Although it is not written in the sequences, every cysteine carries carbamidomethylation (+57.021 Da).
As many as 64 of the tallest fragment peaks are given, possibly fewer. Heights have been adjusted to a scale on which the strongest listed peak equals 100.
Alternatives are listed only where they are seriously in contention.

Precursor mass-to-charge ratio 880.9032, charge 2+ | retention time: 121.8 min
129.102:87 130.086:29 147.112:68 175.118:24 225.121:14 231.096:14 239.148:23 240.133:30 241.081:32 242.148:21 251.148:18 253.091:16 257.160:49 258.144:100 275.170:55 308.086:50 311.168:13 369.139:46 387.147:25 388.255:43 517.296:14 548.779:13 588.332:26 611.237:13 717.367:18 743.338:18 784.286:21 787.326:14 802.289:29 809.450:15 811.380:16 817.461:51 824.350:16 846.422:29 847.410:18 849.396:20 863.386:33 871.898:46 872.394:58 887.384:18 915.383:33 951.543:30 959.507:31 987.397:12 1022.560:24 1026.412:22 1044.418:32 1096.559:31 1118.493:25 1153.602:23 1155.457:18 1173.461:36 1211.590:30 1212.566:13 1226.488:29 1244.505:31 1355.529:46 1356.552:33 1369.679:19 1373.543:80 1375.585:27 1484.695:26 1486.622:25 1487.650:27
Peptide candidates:
- EEQYDHLEEAEIQK (firm, 99%)
Modified residues: none
Formula: C75H113N19O30
Theoretical neutral mass: 1759.7901 Da
Error: +1.0 ppm
Protein match: Heat shock 70 kDa protein 4 (hspa4b, Q7ZUM5)
Position in protein: 722-735
Neutral mass: 1759.792 Da
Residues whose order the peaks leave open: E1-Q3
Identified fragments:
mz,ion
129.102,y1-18
130.086,y1-17
147.112,y1
231.096,a2
241.081,b2-18
242.148,internal IQ
251.148,internal HL
253.091,internal DH
257.160,y2-18
258.144,y2-17
275.170,y2
369.139,b3-18
387.147,b3
388.255,y3
517.296,y4
548.779,y9^2
588.332,y5
717.367,y6
743.338,y12-17^2
784.286,b6-18
802.289,b6
846.422,y7
871.898,parent-18^2
872.394,parent-17^2
887.384,a7
915.383,b7
959.507,y8
1026.412,b8-18
1044.418,b8
1096.559,y9
1155.457,b9-18
1173.461,b9
1211.590,y10
1226.488,b10-18
1244.505,b10
1355.529,b11-18
1373.543,b11
1484.695,y12-18
1486.622,b12

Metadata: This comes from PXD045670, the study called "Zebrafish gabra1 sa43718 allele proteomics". The sample was taken from Danio rerio. Recorded for this sample: material: whole brain homogenate. Digestion: trypsin. The instrument in this experiment was Q Exactive.